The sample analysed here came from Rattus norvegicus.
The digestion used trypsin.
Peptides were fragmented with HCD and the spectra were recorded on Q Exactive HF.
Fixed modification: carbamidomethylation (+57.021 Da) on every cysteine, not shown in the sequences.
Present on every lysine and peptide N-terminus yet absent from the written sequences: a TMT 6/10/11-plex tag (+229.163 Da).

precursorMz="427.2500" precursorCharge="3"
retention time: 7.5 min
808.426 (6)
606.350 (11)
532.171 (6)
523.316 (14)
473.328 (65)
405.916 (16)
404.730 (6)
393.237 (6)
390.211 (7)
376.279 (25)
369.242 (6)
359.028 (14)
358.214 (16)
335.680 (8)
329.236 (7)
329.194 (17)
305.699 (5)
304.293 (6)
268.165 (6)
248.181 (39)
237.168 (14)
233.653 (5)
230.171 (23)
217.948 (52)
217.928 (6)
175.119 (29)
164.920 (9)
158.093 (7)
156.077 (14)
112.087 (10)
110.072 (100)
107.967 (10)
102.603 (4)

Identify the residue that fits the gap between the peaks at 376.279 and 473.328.
Gap: 97.049 | Match: proline (P) | Residue mass: 97.053

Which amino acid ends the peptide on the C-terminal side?
Lysine, K.

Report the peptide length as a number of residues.
The peptide has 7 residues.

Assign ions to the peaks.
y1 +K 376.279 | y2 +P 473.328 | y2++ 237.168 | y3++ +H 305.699 | b1 +V 329.236 | b2++ +H 233.653 | b3 +G 523.316 | b4++ +M[Oxidation] 335.680 | precursor-CH4SO+++ 405.916 | imm(H) 110.072 | tag ion 230.171

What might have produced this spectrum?
VHGM[Oxidation]HPK
Estimated probability: 0.99

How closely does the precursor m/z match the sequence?
Calculated m/z 427.2497 implies an error of +0.7 ppm.